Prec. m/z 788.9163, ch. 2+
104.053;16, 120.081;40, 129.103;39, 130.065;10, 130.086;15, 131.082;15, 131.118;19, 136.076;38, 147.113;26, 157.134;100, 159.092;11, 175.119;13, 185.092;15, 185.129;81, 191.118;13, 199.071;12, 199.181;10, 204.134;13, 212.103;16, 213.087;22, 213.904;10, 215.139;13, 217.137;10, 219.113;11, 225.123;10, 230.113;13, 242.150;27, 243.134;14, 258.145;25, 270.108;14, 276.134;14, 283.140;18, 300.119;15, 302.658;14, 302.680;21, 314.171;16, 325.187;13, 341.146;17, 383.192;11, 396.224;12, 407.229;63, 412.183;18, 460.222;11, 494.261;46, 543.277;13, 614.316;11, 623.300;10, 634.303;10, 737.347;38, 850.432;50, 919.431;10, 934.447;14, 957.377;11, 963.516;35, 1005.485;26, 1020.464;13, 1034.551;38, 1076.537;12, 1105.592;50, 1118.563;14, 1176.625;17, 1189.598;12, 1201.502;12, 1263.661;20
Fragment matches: 147.113 -> y1 +K; 407.229 -> y3 +PY; 494.261 -> y4 +S; 623.300 -> y5 +E; 737.347 -> y6 +N; 850.432 -> y7 +L; 963.516 -> y8 +L; 1034.551 -> y9 +A; 1105.592 -> y10 +A; 1176.625 -> y11 +A; 1263.661 -> y12 +S; 185.129 -> b2 +AL; 314.171 -> b3 +E; 543.277 -> b6 +SAA; 614.316 -> b7 +A; 129.103 -> y1-18; 130.086 -> y1-17; 383.192 -> b4-18; 157.134 -> a2; 185.092 -> internal SP; 212.103 -> internal SAA-18; 215.139 -> internal LE-28; 225.123 -> internal LE-18; 230.113 -> internal SAA; 243.134 -> internal LE; 136.076 -> Imm-Y
Peptide matches:
  ALESAAALLNESPYK [almost certain]
Modifications: none
Calculated mass: 1575.8144 Da
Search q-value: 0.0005
Neutral mass: 1575.818 Da
Residues whose order the peaks leave open: A1-L2, P13-Y14

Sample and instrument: Experimental condition: organism: mouse gut metagenome; material: faeces. Enzyme used for proteolysis: trypsin. The peptide ions were fragmented by HCD; the mass spectrometer was Q Exactive HF.